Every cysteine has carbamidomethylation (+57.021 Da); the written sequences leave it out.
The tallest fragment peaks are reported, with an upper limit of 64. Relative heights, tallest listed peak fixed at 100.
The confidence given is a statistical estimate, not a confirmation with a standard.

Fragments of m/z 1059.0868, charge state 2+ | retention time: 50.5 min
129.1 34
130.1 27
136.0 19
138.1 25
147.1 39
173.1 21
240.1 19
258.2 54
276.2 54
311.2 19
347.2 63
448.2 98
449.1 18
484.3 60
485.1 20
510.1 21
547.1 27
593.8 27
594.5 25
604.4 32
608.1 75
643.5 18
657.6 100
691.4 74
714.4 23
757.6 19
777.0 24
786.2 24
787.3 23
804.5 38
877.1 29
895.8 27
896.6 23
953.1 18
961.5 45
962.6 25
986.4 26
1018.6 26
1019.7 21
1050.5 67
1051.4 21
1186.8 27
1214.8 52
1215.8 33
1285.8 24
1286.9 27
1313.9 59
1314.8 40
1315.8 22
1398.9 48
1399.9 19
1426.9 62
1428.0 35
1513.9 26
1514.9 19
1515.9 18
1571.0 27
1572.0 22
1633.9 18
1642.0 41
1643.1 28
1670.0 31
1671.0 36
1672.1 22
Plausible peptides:
- VLDRPGPPEGPVVISGVTAEK - very high, 99%
PTMs: none | Calculated monoisotopic mass: 2116.1528 Da | Error: +2.9 ppm | Backbone bonds with an ion: 15 of 20 | Organism: Homo sapiens | Order taken from the database: V1-L2, P5-P8, P11-V12
Ion assignments: {"129.1": "y1-H2O", "147.1": "y1", "258.2": "y2-H2O", "276.2": "y2", "311.2": "b3-NH3", "347.2": "y3", "448.2": "y4", "449.1": "y4 iso1", "484.3": "b4", "485.1": "b4 iso1", "604.4": "y6", "608.1": "b12^2", "643.5": "y13^2", "657.6": "b13^2", "691.4": "y7", "757.6": "b15^2", "786.2": "b16^2", "804.5": "y8", "895.8": "y18^2", "953.1": "y19^2", "961.5": "b9", "962.6": "b9 iso1", "1018.6": "b10", "1019.7": "b10 iso1", "1050.5": "precursor-H2O^2", "1214.8": "b12", "1215.8": "b12 iso1", "1285.8": "y13", "1313.9": "b13", "1314.8": "b13 iso1", "1426.9": "b14", "1428.0": "b14 iso1", "1513.9": "b15", "1514.9": "b15 iso1", "1571.0": "b16", "1572.0": "b16 iso1", "1633.9": "y17", "1670.0": "b17", "1671.0": "b17 iso1"}

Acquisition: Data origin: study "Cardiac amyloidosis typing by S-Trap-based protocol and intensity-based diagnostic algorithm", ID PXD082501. Species: Homo sapiens. Recorded for this sample: material: endomyocardial biopsy, amyloid-rich microdissected area; clinical group: cardiac amyloidosis; extract: S-Trap tryptic digest. For digestion, trypsin was used. Run on Orbitrap Fusion, fragmented with HCD. Fragment tolerance: 0.5 m/z.